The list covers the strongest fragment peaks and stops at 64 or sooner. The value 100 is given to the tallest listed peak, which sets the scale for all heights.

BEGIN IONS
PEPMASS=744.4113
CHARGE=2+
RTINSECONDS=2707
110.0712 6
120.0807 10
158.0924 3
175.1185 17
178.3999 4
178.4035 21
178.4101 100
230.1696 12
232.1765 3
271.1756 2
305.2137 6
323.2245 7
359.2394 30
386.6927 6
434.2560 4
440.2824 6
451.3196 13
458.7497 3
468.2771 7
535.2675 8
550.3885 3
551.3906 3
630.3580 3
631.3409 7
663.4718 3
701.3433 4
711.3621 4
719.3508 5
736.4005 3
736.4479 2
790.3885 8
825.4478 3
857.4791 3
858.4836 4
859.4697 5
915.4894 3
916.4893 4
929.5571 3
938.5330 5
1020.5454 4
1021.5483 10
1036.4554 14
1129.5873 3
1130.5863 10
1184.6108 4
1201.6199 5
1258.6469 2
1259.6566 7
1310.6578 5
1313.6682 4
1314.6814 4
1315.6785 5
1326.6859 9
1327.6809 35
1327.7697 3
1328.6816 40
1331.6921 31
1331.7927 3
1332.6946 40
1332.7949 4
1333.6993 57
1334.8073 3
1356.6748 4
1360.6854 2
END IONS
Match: [+304.2071]-YYLNGVDALR
ID confidence: 90%
Precursor error: -1.6 ppm; Matched intensity: 15%; Cleavages seen: 6 of 9; Protein match: N-alpha-acetyltransferase 30 (NAA30, Q147X3); Observed mass: 1486.808 Da
Peak annotations:
y1-NH3: 158.09
y1: 175.12
y2-NH3: 271.18
whole tag: 305.21
y3: 359.24
a1: 440.28
b1: 468.28
y6: 630.36
b2: 631.34
y8: 857.48
b5: 915.49
y9: 1020.55
b7: 1129.59

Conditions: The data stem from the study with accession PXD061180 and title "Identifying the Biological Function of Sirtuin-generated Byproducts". Biological source: Homo sapiens. Peptides were generated by digestion with trypsin. Peptides were fragmented with HCD and the spectra were recorded on Orbitrap Fusion Lumos.